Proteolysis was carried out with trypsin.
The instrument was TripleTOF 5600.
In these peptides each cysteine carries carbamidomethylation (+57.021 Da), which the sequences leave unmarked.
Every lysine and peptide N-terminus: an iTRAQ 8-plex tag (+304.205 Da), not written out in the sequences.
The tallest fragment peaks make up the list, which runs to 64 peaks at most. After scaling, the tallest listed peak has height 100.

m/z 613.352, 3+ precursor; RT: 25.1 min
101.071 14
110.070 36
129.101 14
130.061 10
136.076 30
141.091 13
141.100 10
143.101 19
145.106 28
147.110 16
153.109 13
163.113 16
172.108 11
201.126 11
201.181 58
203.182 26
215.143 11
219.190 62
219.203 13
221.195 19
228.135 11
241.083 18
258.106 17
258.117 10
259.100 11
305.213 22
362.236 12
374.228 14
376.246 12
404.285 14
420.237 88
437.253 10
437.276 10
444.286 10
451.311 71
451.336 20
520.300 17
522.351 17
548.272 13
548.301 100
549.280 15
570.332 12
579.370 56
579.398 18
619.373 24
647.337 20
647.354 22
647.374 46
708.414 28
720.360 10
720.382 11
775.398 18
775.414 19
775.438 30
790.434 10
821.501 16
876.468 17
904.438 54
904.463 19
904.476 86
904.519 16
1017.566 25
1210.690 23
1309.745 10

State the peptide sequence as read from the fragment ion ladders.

Charge 3+ and m/z 613.352 put the neutral mass of the precursor at 1837.034 Da.

y-ion ladder, read starting at the C-terminus, from H2O plus a proton (19.018):
y1 451.311: +432.293 = K(+304.21)
y2 522.351: +71.040 = A
y3 579.370: +57.019 = G
y4 708.414: +129.044 = E
y5 821.501: +113.087 = L/I
Going from the last y ion to the whole peptide (MH+): 1016.54 = a gap of unknown composition

b ions: N-terminus first, starting mass one proton (1.007):
b1 420.237: +419.230 = D with the terminal +304.21
b2 548.301: +128.064 = Q
b3 647.374: +99.073 = V
b4 775.414: +128.040 = Q
b5 904.463: +129.049 = E
b6 1017.566: +113.103 = L/I

Result: DQVQEILEGAK, 1837.041 Da (calculated). Telling L from I takes more than these masses.

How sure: 99%
Interpreted peaks:
451.311: y1
522.351: y2
579.370: y3
708.414: y4
821.501: y5
420.237: b1
548.301: b2
647.374: b3
775.414: b4
904.463: b5
1017.566: b6
520.300: a2
619.373: a3
876.468: a5
258.106: int(EGA)
101.071: Imm-Q
305.213: cleaved tag